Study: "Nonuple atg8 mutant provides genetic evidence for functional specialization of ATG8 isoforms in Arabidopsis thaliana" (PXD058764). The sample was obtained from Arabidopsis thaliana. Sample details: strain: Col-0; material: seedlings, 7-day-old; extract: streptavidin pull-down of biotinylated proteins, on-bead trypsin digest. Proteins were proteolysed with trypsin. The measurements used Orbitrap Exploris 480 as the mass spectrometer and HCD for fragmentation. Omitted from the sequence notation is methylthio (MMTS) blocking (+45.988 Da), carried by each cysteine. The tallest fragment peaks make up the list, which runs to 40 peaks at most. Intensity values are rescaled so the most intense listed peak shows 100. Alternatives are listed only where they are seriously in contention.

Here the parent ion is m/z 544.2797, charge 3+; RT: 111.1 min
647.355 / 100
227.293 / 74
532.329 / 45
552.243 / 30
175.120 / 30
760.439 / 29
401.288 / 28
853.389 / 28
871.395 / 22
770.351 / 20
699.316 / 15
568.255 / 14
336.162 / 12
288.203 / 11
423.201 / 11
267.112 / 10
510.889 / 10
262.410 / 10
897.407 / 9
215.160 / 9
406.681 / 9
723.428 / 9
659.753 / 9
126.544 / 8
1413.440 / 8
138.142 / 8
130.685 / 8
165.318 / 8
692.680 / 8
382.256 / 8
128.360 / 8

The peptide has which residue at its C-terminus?
The residue is arginine (R).

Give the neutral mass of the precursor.
Neutral mass: 1629.817 Da; formula: (m/z − 1.00728) × 3.

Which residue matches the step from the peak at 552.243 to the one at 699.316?
Observed 147.073, residue mass 147.068, matched to phenylalanine (F).

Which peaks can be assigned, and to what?
mz,ion
175.120,y1 +R
288.203,y2 +L
401.288,y3 +L
532.329,y4 +M
647.355,y5 +D
760.439,y6 +L
423.201,b4
552.243,b5 +E
699.316,b6 +F
770.351,b7 +A
871.395,b8 +T
853.389,b8-18
267.112,HE internal

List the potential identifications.
DAVHEFATLDMLLR
Estimated probability: 99%

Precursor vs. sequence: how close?
Since the calculated m/z is 544.2801, the error works out to -0.7 ppm.

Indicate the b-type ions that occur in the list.
b4, b5, b6, b7 and b8.

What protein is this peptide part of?
Probable carboxylesterase 11 (CXE11, Q9LK21), residues 419 to 432 (shared; other genes: 2).

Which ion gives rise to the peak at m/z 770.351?
mz=770.351; ion=b7; description=the first 7 residues (DAVHEFA), charge 1+